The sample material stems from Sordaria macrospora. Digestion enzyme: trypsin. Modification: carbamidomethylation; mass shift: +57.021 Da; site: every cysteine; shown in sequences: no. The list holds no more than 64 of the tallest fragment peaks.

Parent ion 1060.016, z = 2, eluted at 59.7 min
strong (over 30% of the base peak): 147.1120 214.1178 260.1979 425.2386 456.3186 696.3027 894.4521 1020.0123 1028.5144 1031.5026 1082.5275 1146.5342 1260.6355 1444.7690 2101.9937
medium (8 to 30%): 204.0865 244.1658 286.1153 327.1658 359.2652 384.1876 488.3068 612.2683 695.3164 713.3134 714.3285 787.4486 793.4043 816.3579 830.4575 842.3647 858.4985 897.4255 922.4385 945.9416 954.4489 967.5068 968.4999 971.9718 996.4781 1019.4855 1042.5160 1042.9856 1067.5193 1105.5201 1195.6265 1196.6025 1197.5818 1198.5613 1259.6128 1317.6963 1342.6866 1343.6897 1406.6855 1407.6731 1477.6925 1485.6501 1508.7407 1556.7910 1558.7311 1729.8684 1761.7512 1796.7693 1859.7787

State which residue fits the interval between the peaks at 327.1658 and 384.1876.
Observed 57.0218, residue mass 57.0215, matched to glycine (G).

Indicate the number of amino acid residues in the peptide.
Peptide length = 19 residues.

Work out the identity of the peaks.
147.1120 (y1), 260.1979 (y2), 327.1658 (b3), 359.2652 (y3), 384.1876 (b4), 488.3068 (y4), 612.2683 (b6), 695.3164 (b7-H2O), 696.3027 (b7-NH3), 713.3134 (b7), 793.4043 (y7), 816.3579 (b15²⁺), 830.4575 (y8-CH4SO), 842.3647 (b8-H2O), 894.4521 (y8), 967.5068 (y9-CH4SO), 1031.5026 (y9), 1146.5342 (y10), 1195.6265 (y11-CH4SO), 1259.6128 (y11), 1342.6866 (y12-CH4SO), 1343.6897 (y12-CH4SO isotope), 1406.6855 (y12), 1859.7787 (b17)

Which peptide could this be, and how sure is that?
1. [Acetyl]-AVNGNNTFLDHTSAM[Oxidation]EVLK: good, 90%

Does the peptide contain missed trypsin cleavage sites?
Count: 0.

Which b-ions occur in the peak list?
b3, b4, b6, b7, b15 and b17.